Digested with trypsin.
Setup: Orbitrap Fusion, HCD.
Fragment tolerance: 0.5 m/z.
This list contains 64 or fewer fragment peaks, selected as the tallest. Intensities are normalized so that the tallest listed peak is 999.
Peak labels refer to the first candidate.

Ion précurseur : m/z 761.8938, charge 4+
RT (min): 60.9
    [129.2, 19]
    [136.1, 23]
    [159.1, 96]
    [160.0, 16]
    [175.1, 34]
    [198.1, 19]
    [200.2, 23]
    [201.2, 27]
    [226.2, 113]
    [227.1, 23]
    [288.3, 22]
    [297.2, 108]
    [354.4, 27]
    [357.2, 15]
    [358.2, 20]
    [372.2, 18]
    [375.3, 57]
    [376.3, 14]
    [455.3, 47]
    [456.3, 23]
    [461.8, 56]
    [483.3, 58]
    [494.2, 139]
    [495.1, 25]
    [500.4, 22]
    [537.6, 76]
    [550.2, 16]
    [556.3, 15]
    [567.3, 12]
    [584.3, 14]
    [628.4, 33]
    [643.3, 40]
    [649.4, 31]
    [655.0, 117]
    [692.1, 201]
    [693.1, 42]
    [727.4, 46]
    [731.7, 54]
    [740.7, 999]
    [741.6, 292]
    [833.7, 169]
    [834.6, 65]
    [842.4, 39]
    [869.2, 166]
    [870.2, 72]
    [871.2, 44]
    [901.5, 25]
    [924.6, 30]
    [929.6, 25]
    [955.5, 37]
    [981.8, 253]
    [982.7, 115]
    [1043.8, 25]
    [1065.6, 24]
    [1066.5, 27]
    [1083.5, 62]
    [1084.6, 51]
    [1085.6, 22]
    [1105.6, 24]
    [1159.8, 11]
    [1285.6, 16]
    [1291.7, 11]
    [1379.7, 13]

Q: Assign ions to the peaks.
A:
- y1 +R, 175.1
- y3 +TV, 375.3
- y9++, 537.6
- y12++ +PPD, 692.1
- y13++ +P, 740.7
- y13+++, 494.2
- y14++ +W, 833.7
- y15++ +A, 869.2
- y17++ +PQ, 981.8
- b4, 372.2
- b5 +Q, 500.4
- b6 +Q, 628.4
- b8 +VD, 842.4
- b10 +LQ, 1083.5
- b13 +PQA, 1379.7
- y3-NH3, 358.2
- b5-NH3, 483.3
- b10-H2O, 1065.6
- b10-NH3, 1066.5
- y17+++ or b12++, 655.0
- imm W, 159.1
- y3 isotope, 376.3
- b10 isotope, 1084.6

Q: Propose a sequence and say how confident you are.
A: AAQTQQVDLQPQAWPPPDTQVRVDTVR
Reliability: very strong

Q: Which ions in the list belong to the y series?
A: y1, y3, y9, y12, y13, y14, y15 and y17.

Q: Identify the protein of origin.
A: KN motif and ankyrin repeat domain-containing protein 2 (Kank2, Q8BX02), residues 307 to 333.